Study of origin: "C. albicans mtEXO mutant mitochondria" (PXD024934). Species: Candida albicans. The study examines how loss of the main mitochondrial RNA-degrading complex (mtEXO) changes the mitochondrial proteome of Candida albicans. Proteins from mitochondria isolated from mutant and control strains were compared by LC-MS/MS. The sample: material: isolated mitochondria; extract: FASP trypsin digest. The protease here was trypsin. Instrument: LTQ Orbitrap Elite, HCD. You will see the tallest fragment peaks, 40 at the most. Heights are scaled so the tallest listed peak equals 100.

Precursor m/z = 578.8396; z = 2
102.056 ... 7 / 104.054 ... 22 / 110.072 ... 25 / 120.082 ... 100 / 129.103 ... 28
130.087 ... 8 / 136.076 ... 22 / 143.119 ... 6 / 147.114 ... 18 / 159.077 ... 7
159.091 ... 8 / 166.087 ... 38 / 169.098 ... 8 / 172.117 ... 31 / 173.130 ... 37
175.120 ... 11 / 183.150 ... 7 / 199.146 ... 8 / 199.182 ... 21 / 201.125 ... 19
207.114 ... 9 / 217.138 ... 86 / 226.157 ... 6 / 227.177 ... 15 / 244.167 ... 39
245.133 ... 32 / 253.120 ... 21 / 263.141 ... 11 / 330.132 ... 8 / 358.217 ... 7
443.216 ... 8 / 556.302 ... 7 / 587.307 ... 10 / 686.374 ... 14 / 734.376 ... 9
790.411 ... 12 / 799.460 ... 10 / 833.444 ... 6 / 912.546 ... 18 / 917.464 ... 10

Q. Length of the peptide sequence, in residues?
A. 10 residues.

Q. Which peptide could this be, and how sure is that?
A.
#1 MILLVDDLPK 99%

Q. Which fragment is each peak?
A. immonium M (104.05), y1-H2O (129.10), y1-NH3 (130.09), y1 (147.11), a2 (217.14), y2-H2O (226.16), y2 (244.17), b2 (245.13), int VDD (330.13), b3 (358.22), int LVDD (443.22), y5 (587.31), y6 (686.37), y7 (799.46), y8 (912.55)

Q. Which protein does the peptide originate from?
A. Acetyl-coenzyme A synthetase 1 (ACS1, O94049), residues 620 to 629 (shared; other genes: 1).

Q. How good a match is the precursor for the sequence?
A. Theory gives m/z 578.8359; the error is then +6.3 ppm.

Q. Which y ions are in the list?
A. y1, y2, y5, y6, y7 and y8.

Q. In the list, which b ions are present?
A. b2 and b3.